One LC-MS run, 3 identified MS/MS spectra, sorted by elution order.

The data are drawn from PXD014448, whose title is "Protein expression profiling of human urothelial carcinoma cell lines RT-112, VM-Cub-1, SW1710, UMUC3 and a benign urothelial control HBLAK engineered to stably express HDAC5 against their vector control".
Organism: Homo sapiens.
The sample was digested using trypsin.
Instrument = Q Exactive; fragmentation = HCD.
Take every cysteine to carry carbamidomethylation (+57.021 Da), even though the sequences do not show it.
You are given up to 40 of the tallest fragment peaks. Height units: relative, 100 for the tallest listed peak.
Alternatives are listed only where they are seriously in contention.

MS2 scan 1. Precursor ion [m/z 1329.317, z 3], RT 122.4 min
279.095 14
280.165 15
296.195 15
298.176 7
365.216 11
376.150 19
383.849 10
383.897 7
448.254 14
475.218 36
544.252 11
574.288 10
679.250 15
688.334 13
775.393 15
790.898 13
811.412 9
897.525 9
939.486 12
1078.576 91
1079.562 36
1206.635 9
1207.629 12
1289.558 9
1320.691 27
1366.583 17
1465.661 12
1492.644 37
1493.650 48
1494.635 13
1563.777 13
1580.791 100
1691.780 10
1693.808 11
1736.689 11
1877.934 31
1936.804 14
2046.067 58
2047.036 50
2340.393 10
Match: VTVQMEPSDSYEVLSCIPAPSLPYNQPGICYTLVR with an M+2 precursor (confidence 90%)
Mods: only the fixed ones
Theoretical neutral mass: 3982.9155 Da
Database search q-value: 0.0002
Annotated peaks:
280.17 int. PSL-H2O
298.18 int. PSL
688.33 b6
790.90 y13++
811.41 y6
939.49 y16++
1078.58 y9
1206.64 y10
1207.63 y10 M+1
1320.69 y11
1366.58 b12
1465.66 b13
1563.78 y13-NH3
1580.79 y13
1877.93 y16
2046.07 y18

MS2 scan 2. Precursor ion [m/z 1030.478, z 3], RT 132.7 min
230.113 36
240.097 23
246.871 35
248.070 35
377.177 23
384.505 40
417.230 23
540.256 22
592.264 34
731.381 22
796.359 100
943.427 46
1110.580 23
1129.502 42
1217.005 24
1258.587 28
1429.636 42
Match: SCIDAVEIDPSMLEVATQWFGFSQSDR with an M+1 precursor (confidence 90%)
Mods: only the fixed ones
Theoretical neutral mass: 3087.3954 Da
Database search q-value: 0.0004
Annotated peaks:
230.11 int. TQ
248.07 b2
377.18 y3
592.26 y5
796.36 y7
943.43 y8
1129.50 y9
1429.64 y12

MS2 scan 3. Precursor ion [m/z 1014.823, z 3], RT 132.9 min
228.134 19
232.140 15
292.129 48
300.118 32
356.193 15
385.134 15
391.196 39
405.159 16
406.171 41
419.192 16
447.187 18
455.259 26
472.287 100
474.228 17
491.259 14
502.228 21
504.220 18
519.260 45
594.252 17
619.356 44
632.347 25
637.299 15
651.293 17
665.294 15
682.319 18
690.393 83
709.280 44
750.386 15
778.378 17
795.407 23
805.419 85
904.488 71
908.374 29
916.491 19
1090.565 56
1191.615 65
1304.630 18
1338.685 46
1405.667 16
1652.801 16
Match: YQNLYIPSDFFDAQFTWVDAFPLSR with an M+2 precursor (confidence 90%)
Mods: none
Theoretical neutral mass: 3039.4443 Da
Annotated peaks:
228.13 y4-NH3++
292.13 b2
300.12 int. PSD
356.19 int. QNL
391.20 int. NLY
406.17 b3
447.19 int. PSDF
455.26 y4-NH3
472.29 y4
491.26 a4
502.23 b4-NH3
519.26 b4
594.25 int. PSDFF
619.36 y5
665.29 b5-NH3
682.32 b5
690.39 y6
709.28 int. PSDFFD
778.38 b6-NH3
795.41 b6
805.42 y7
904.49 y8
1090.57 y9
1191.62 y10
1338.69 y11
1652.80 y14